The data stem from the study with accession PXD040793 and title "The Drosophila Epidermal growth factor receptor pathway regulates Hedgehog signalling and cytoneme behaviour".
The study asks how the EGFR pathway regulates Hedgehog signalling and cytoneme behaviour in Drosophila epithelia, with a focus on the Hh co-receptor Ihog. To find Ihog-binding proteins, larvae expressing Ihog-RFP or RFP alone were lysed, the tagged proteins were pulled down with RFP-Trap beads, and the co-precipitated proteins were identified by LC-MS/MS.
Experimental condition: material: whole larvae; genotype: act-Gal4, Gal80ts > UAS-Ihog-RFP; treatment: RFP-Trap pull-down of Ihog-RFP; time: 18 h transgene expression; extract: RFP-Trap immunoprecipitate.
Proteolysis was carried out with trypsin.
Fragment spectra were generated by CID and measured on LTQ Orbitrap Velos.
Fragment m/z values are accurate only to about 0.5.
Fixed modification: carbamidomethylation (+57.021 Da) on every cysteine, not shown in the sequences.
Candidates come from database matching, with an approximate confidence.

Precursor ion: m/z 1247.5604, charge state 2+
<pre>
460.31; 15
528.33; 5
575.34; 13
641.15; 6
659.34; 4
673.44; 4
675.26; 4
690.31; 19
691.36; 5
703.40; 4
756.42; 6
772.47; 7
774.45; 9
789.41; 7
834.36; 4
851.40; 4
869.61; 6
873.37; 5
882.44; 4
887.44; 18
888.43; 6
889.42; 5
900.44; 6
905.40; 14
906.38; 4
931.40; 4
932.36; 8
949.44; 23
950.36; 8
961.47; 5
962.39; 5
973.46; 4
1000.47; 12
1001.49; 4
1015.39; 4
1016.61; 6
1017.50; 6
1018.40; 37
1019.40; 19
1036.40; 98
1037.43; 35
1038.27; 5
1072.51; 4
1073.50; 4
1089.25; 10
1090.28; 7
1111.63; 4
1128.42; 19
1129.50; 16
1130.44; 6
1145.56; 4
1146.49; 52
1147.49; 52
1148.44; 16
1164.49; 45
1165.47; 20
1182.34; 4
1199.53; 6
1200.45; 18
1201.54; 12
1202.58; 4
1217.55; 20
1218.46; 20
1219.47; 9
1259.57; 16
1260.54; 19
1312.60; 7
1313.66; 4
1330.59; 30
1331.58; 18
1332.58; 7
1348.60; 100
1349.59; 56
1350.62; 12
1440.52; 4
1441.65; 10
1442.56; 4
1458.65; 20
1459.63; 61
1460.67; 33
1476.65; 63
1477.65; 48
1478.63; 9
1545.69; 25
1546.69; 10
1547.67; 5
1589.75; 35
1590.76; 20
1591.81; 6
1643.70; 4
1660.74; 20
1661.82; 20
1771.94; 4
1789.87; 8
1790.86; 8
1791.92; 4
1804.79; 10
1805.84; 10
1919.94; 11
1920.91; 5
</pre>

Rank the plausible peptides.
MDLSEEEALQIAQSCVDDNAQK (confident)

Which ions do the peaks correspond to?
460.31: y4 | 575.34: y5 | 690.31: y6 | 691.36: y6 13C | 789.41: y7 | 834.36: b7 | 887.44: b8-18 | 888.43: b8-18 13C | 905.40: b8 | 906.38: b8 13C | 931.40: y8-18 | 932.36: y8-17 | 949.44: y8 | 950.36: y8 13C | 1000.47: b9-18 | 1001.49: b9-18 13C | 1018.40: b9 | 1036.40: y9 | 1037.43: y9 13C | 1128.42: b10-18 | 1146.49: b10 | 1147.49: y10-17 | 1148.44: y10-17 13C | 1164.49: y10 | 1165.47: y10 13C | 1217.55: y11-18 | 1218.46: y11-17 | 1219.47: y11-17 13C | 1259.57: b11 | 1312.60: b12-18 | 1330.59: b12 | 1348.60: y12 | 1349.59: y12 13C | 1441.65: b13-17 | 1442.56: b13-17 13C | 1458.65: b13 | 1459.63: y13-17 | 1460.67: y13-17 13C | 1476.65: y13 | 1477.65: y13 13C | 1545.69: b14 | 1546.69: b14 13C | 1589.75: y14 | 1590.76: y14 13C | 1643.70: y15-17 | 1660.74: y15 | 1661.82: y15 13C | 1771.94: y16-18 | 1789.87: y16 | 1790.86: y16 13C | 1804.79: b16 | 1805.84: b16 13C | 1919.94: b17 | 1920.91: b17 13C

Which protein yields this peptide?
Odorant-binding protein 99c (Obp99c, A9QK28), residues 91 to 112.

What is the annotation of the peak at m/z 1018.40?
m/z 1018.40 = b9; the first 9 residues (MDLSEEEAL), charge 1+.

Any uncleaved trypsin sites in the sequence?
Zero.